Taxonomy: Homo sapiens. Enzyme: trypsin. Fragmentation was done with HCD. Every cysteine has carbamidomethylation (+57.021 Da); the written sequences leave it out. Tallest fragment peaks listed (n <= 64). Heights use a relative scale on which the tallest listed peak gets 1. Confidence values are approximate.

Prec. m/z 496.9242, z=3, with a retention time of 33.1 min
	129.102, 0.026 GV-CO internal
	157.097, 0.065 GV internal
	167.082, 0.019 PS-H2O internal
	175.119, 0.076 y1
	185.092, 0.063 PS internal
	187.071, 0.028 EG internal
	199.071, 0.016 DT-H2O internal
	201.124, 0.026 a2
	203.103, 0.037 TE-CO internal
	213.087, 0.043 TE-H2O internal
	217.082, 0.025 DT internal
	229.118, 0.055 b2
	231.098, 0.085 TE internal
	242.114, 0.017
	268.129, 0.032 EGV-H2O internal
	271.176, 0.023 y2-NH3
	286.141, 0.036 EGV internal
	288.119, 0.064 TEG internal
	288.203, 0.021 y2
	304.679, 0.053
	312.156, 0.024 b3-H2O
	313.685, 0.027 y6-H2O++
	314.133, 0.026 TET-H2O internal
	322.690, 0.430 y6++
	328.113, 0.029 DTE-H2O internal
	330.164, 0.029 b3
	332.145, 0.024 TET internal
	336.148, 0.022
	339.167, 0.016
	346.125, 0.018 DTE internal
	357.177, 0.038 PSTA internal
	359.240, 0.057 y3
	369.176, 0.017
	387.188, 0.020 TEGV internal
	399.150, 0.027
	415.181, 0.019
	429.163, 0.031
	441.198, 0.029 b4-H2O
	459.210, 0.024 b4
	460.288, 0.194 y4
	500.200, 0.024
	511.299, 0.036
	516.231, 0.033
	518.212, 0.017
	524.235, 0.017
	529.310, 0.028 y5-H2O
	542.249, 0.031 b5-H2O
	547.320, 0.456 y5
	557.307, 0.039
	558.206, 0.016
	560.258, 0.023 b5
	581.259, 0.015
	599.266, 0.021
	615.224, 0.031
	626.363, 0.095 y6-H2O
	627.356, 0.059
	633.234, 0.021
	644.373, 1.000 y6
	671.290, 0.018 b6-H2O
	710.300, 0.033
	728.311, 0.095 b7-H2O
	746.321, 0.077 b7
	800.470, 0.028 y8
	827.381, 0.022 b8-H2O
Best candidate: LDTETEGVPSTAIR 0.99
Elemental formula: C62H105N17O25
Calculated monoisotopic mass: 1487.7468 Da
Precursor mass error: +2.7 ppm
Backbone bonds with an ion: 12 of 13
Protein match: Cyclin-dependent kinase 2 (CDK2, P24941)
Protein's organism: Homo sapiens
Observed mass: 1487.751 Da